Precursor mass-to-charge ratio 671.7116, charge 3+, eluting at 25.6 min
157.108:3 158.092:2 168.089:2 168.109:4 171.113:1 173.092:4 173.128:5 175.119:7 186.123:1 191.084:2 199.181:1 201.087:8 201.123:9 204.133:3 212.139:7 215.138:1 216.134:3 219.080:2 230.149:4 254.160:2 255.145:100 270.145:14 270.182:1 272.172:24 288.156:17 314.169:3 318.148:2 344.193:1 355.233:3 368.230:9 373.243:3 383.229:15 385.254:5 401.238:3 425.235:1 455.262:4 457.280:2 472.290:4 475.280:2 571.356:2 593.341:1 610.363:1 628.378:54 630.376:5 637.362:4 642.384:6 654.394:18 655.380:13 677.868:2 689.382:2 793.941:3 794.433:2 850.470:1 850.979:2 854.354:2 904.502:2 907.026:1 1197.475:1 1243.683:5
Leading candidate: AEIISKQPELSKDVATVGK
Confidence: 90%
Formula: C88H153N23O30
Theoretical neutral mass: 2012.1154 Da
Mass error: -1.2 ppm
Observed mass: 2012.113 Da
Fragment assignments: 201.087 = b2, 642.384 = b6, 1243.683 = y12, 173.092 = a2, 204.133 = y2, 314.169 = b3, 793.941 = y15^2+, 677.868 = y13-17^2+, 689.382 = y7, 457.280 = y5-18, 904.502 = y9, 475.280 = y5, 850.979 = y16^2+ 13C, 850.470 = y16^2+, 186.123 = y2-18, 907.026 = y17^2+

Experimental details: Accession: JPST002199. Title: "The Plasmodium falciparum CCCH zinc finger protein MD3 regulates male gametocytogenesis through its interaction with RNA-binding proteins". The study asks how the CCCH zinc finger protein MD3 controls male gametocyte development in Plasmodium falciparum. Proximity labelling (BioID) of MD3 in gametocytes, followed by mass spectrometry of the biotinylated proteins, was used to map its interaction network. Sample details: organism: Plasmodium falciparum. Peptides were generated by digestion with trypsin. The technique used to fragment the peptides was HCD.